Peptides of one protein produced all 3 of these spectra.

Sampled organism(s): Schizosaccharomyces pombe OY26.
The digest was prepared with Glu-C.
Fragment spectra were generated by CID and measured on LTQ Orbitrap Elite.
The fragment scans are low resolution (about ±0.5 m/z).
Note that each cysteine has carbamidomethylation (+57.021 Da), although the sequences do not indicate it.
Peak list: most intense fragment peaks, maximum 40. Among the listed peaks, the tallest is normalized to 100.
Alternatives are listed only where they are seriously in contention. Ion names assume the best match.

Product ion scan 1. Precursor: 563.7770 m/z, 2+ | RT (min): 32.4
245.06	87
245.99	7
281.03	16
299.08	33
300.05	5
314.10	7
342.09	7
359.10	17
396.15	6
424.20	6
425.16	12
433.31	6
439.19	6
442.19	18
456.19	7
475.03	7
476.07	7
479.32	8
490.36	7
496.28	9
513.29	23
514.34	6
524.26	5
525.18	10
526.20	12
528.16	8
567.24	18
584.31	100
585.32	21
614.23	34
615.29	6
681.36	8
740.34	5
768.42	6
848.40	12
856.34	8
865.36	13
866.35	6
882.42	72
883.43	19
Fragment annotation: 245.06 [y2]; 342.09 [y3-NH3]; 359.10 [y3]; 496.28 [b5-NH3]; 513.29 [b5]; 514.34 [b5 isotope]; 525.18 [y5-H2O]; 526.20 [y5-NH3]; 528.16 [y10 2+]; 567.24 [b6-NH3]; 584.31 [b6]; 585.32 [b6 isotope]; 614.23 [y6]; 615.29 [y6 isotope]; 681.36 [b7]; 740.34 [a8]; 768.42 [b8]; 856.34 [y8]; 865.36 [b9-NH3]; 866.35 [b9-NH3 isotope]; 882.42 [b9]; 883.43 [b9 isotope]
Top candidate: AAKNQAPSNPE (99%)

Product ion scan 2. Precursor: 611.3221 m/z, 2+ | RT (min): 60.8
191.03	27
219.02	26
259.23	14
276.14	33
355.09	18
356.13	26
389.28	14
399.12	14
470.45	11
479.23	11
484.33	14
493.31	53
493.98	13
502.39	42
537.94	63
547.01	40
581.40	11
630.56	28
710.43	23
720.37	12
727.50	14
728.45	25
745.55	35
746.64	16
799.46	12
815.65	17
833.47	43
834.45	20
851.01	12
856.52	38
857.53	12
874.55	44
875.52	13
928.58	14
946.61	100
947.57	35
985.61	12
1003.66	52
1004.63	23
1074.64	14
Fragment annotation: 191.03 [a2]; 219.02 [b2]; 259.23 [y2-NH3]; 276.14 [y2]; 389.28 [y3]; 484.33 [y4-H2O]; 502.39 [y4]; 537.94 [y9 2+ or b9 2+]; 630.56 [y5]; 720.37 [b6]; 727.50 [y6-H2O]; 728.45 [y6-NH3]; 745.55 [y6]; 746.64 [y6 isotope]; 833.47 [b7]; 834.45 [b7 isotope]; 874.55 [y7]; 875.52 [y7 isotope]; 928.58 [b8-H2O]; 946.61 [b8]; 947.57 [b8 isotope]; 985.61 [y8-H2O]; 1003.66 [y8]; 1004.63 [y8 isotope]; 1074.64 [y9 or b9]
Top candidate: FAEEDKILKE (99%)

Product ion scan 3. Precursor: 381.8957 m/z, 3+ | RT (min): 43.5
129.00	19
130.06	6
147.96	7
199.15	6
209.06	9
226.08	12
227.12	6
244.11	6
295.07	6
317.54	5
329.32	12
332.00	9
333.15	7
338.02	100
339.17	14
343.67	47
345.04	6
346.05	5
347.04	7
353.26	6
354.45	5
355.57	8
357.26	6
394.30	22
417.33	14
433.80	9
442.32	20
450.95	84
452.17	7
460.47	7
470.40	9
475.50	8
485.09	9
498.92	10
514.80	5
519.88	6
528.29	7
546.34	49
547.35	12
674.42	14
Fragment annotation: 147.96 [y1]; 244.11 [b2]; 338.02 [y5 2+]; 343.67 [y8 3+]; 357.26 [b3]; 394.30 [y6 2+]; 417.33 [y3]; 450.95 [y7 2+]; 470.40 [b4]; 498.92 [b8 2+]; 514.80 [y8 2+]; 528.29 [y4-H2O]; 546.34 [y4]; 547.35 [y4 isotope]; 674.42 [y5]
Top candidate: DKILKERIE (99%)

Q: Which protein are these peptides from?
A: Endoplasmic reticulum chaperone BiP (bip1, P36604).

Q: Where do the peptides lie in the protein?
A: AAKNQAPSNPE (85-95), FAEEDKILKE (553-562), DKILKERIE (557-565).

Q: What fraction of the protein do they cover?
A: Sequence coverage: 24/663 residues, 4%.